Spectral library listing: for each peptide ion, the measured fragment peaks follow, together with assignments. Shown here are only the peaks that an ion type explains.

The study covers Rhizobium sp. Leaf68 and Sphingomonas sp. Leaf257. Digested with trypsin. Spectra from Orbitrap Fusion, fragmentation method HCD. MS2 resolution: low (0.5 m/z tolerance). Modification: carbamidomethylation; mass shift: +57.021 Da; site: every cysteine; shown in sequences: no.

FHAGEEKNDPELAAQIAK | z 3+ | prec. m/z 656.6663
  129.12,29 [y1-18]
  147.08,12 [y1]
  218.18,21 [y2]
  285.09,100 [b2]
  331.19,12 [y3]
  356.26,35 [b3]
  441.25,25 [y4-18]
  470.94,62 [y9^2]
  514.86,38 [b9^2]
  530.38,21 [y5]
  542.18,13 [b5]
  601.45,36 [y6]
  607.84,36 [y17^3]
  627.91,15 [b11^2]
  671.23,12 [b6]
  714.49,36 [y7]
  715.44,12 [y7 M+1]
  719.88,10 [b13^2]
  807.07,24 [y15^2]
  842.63,74 [y16^2]
  843.48,25 [y8]
  940.58,53 [y9]
  941.60,21 [y9 M+1]
  1028.55,15 [b9]
  1055.62,14 [y10]
Reliability: 99%

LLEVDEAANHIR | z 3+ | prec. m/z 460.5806
  175.12,25 [y1]
  199.18,100 [a2]
  227.14,26 [b2]
  288.18,15 [y2]
  305.78,7 [y5^2]
  341.28,18 [y6^2 or b6-18^2]
  396.83,25 [y7-18^2]
  405.65,10 [y7^2]
  425.28,19 [y3]
  454.43,6 [y8-18^2]
  463.31,30 [y8^2]
  512.91,13 [y9^2]
  539.33,33 [y4]
  540.23,8 [y4 M+1]
  568.42,17 [y10-18^2]
  577.38,8 [y10^2]
  610.36,58 [y5]
  611.29,7 [y5 M+1]
  681.40,59 [y6]
  682.41,12 [y6 M+1]
  792.57,7 [y7-18]
  810.47,24 [y7]
  925.47,56 [y8]
  926.40,22 [y8 M+1]
  1024.58,9 [y9]
Reliability: 99%

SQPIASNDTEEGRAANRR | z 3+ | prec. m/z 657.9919
  175.11,14 [y1]
  199.08,5 [b2-17]
  216.12,26 [b2]
  465.43,3 [y8^2]
  580.56,27 [y10^2]
  586.50,100 [y16^3 or b11^2]
  638.25,10 [y11^2]
  695.01,6 [y12^2]
  738.55,18 [y13^2]
  765.18,19 [y14-18^2 or y14-17^2]
  774.04,60 [y14^2]
  830.55,13 [y15^2]
  870.23,32 [y16-18^2]
  879.15,85 [y16^2]
Reliability: 99%